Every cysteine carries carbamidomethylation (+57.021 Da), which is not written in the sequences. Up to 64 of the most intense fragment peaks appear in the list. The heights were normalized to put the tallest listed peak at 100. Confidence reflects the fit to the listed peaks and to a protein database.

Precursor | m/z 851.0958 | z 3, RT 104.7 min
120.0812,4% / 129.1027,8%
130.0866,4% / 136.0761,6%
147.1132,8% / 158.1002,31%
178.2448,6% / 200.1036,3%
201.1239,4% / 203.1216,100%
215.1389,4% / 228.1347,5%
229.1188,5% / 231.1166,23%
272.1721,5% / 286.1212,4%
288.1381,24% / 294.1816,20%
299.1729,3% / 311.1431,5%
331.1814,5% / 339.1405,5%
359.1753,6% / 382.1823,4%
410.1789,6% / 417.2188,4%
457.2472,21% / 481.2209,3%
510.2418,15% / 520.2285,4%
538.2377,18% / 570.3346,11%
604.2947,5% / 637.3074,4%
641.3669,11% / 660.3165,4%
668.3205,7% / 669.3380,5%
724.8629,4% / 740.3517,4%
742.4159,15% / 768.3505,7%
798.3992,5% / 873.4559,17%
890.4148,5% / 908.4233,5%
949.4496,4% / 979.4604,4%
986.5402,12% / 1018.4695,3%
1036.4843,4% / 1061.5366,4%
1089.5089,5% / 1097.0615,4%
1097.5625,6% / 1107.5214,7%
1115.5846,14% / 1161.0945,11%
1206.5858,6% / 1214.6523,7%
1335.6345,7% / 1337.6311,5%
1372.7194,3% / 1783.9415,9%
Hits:
* MVGAAGSGHPGGSLSAVEIMTALYFK 0.99
Molecular formula: C113H179N29O34S2; Bonds covered: 16 of 25; Order taken from the database: M1-V2, G6-H9, P10-L14, S15-A16
Assigned peaks:
120.0812,4% Imm-F / 129.1027,8% y(1)-H2O
130.0866,4% y(1)-NH3 / 136.0761,6% Imm-Y
147.1132,8% y(1) / 158.1002,31% ?
178.2448,6% ? / 200.1036,3% internal GAA
201.1239,4% internal SL / 203.1216,100% a(2)
215.1389,4% ? / 228.1347,5% internal VGA
229.1188,5% internal VE / 231.1166,23% b(2)
272.1721,5% ? / 286.1212,4% ?
288.1381,24% b(3) / 294.1816,20% y(2)
299.1729,3% internal VGAA / 311.1431,5% ?
331.1814,5% a(4) / 339.1405,5% internal GSGH
359.1753,6% b(4) / 382.1823,4% ?
410.1789,6% ? / 417.2188,4% internal IMTA
457.2472,21% y(3) / 481.2209,3% b(12)-H2O^2+
510.2418,15% ? / 520.2285,4% ?
538.2377,18% ? / 570.3346,11% y(4)
604.2947,5% ? / 637.3074,4% ?
641.3669,11% y(5) / 660.3165,4% b(16)-H2O^2+
668.3205,7% ? / 669.3380,5% ?
724.8629,4% ? / 740.3517,4% a(9)
742.4159,15% y(6) / 768.3505,7% b(9)
798.3992,5% ? / 873.4559,17% y(7)
890.4148,5% ? / 908.4233,5% ?
949.4496,4% ? / 979.4604,4% ?
986.5402,12% y(8) / 1018.4695,3% ?
1036.4843,4% ? / 1061.5366,4% y(21)^2+
1089.5089,5% ? / 1097.0615,4% y(22)^2+
1097.5625,6% y(22)^2+ M+1 / 1107.5214,7% ?
1115.5846,14% y(9) / 1161.0945,11% y(24)^2+
1206.5858,6% ? / 1214.6523,7% y(10)
1335.6345,7% ? / 1337.6311,5% b(16)
1372.7194,3% y(12) / 1783.9415,9% y(17)

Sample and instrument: Taxon: Moorella thermoacetica ATCC 39073. Protein cleavage by trypsin. Spectra were recorded on Orbitrap Fusion Lumos using HCD fragmentation.